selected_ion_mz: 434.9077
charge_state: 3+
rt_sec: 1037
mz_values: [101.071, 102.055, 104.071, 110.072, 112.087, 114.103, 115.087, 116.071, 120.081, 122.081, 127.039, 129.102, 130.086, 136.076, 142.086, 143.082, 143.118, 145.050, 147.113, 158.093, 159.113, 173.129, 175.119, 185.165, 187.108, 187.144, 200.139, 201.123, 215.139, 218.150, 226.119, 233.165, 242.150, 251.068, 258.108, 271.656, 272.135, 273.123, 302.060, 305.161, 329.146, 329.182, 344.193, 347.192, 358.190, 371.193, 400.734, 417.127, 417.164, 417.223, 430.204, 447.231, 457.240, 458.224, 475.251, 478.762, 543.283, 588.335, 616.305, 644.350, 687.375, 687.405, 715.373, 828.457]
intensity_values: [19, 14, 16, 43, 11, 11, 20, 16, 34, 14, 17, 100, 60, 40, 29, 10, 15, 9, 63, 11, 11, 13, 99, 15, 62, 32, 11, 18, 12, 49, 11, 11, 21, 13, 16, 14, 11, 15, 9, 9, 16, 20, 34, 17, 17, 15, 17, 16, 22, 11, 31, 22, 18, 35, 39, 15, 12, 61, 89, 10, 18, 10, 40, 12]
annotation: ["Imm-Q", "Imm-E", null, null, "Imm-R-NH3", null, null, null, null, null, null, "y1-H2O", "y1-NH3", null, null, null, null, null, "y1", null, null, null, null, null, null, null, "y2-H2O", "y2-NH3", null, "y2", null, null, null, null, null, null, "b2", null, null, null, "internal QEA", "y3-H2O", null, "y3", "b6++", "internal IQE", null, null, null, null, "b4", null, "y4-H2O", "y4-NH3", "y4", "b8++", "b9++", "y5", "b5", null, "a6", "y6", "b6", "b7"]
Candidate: DRASK[+58.0055]VIQEAK (confidence 75%); or other (confidence 25%)

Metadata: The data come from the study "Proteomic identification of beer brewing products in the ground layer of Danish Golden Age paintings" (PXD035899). The sample: material: painting ground layer (canvas). The digestion used trypsin. Instrument and fragmentation method: Q Exactive HF, HCD.